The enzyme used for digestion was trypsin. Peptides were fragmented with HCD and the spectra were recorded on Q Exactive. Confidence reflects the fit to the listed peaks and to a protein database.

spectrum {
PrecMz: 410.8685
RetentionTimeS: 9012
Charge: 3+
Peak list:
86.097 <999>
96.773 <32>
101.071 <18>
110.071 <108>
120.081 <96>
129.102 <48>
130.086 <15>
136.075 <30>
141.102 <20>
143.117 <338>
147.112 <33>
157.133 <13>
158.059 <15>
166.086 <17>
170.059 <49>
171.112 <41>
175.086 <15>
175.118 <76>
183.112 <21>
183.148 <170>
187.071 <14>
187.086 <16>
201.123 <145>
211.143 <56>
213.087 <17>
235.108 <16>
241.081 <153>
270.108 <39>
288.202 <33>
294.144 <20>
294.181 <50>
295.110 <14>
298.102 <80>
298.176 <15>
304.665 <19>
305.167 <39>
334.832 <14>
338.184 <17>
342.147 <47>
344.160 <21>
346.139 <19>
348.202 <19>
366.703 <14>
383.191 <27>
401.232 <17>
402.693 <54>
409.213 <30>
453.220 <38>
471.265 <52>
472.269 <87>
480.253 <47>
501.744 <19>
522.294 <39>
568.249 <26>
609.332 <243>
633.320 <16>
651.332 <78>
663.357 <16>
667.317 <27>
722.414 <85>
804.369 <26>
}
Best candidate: DLPTHVDFMR (98%)
Chemical formula: C54H83N15O16S
Theoretical neutral mass: 1229.5863 Da
Precursor error: -2.1 ppm
Matched intensity: 48%
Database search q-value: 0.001
Order not shown by the fragments: D1-L2, P3-T4, F8-M9
Ion assignments: 175.118 [y1+]; 453.220 [y3+]; 568.249 [y4+]; 667.317 [y5+]; 804.369 [y6+]; 402.693 [y6++]; 501.744 [y8++]; 334.832 [y8+++]; 663.357 [b6+]; 409.213 [b4-H2O+]; 201.123 [a2+]; 298.176 [a3+]; 183.148 [LP-CO internal]; 211.143 [LP internal]; 86.097 [L/I immonium]; 110.071 [H immonium]; 120.081 [F immonium]